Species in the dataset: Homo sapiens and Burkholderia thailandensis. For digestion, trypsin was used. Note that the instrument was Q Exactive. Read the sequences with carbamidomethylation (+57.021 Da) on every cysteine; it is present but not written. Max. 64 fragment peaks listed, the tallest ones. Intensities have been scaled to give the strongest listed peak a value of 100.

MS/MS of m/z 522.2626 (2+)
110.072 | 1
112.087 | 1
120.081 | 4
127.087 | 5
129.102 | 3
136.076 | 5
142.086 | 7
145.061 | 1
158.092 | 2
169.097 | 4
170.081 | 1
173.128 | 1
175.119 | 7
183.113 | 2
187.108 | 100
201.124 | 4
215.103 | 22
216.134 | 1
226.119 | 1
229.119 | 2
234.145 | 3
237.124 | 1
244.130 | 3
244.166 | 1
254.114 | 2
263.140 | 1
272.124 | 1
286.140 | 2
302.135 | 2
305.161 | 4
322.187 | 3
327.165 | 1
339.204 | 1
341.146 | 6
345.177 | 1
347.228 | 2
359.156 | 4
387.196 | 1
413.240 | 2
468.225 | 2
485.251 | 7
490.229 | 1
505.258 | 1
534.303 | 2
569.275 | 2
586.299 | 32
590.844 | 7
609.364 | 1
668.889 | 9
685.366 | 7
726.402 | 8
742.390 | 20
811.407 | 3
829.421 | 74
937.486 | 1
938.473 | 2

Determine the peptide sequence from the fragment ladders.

The precursor ion at m/z 522.2626 carries charge 2+, so its neutral mass is 1042.511 Da.

The y series is read from the C-terminus and starts from water plus a proton (19.018):
y1 175.119: +156.101 = R
y2 322.187: +147.068 = F
y3 485.251: +163.064 = Y
y4 586.299: +101.048 = T
y5 685.366: +99.067 = V
y6 742.390: +57.024 = G
y7 829.421: +87.031 = S
Gap between the last y ion and the whole peptide (MH+): 214.10 = possibly D + V

b series read N-terminus first; origin at a proton (1.007):
b2 215.103: +214.096 = possibly D + V
b3 302.135: +87.032 = S
b4 359.156: +57.021 = G

That gives [214.096 Da]SGVTYFR; these steps do not settle the rest.

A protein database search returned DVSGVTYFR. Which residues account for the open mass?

Gap 214.096 -> DV (214.095)
Its calculated mass is 1042.508 Da, and the precursor gives 1042.511.

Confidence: 99%
Annotation:
| m/z | ion |
|---|---|
| 175.119 | y1 |
| 322.187 | y2 |
| 485.251 | y3 |
| 586.299 | y4 |
| 685.366 | y5 |
| 742.390 | y6 |
| 829.421 | y7 |
| 215.103 | b2 |
| 302.135 | b3 |
| 359.156 | b4 |
| 158.092 | y1-NH3 |
| 305.161 | y2-NH3 |
| 468.225 | y3-NH3 |
| 569.275 | y4-NH3 |
| 811.407 | y7-H2O |
| 341.146 | b4-H2O |
| 187.108 | a2 |
| 145.061 | int(SG) |
| 173.128 | int(VT-CO) |
| 183.113 | int(VT-H2O) |
| 201.124 | int(VT) |
| 226.119 | int(VSG-H2O) |
| 244.130 | int(VSG) |
| 345.177 | int(SGVT) |
| 112.087 | immonium R-NH3 |
| 120.081 | immonium F |
| 136.076 | immonium Y |